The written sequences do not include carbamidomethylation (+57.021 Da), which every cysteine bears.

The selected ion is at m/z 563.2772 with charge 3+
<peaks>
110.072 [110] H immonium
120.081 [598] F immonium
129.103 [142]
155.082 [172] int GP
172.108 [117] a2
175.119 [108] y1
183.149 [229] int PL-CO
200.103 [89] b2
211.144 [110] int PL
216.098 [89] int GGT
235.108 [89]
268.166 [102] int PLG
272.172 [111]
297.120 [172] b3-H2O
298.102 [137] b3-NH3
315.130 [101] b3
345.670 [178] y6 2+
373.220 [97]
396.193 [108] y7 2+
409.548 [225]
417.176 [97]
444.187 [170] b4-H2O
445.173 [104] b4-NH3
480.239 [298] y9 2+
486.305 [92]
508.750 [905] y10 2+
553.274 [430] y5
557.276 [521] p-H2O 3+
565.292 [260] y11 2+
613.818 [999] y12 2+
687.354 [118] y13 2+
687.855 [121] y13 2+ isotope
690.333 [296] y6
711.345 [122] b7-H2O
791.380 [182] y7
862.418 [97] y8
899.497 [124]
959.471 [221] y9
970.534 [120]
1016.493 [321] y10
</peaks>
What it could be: {"QAN[+0.9840]FPLGPATHGGTYR": "90%", "Q[+0.9840]ANFPLGPATHGGTYR": "5%"}
The site of the modification is ambiguous.
Modified residues: deamidation on N3 | Protein: Killer cell immunoglobulin-like receptor 2DS1 (KIR2DS1, Q14954) | Taxon: Homo sapiens | Precursor neutral mass: 1686.810 Da

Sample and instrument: The sample was prepared from Homo sapiens. Dissociation method: HCD.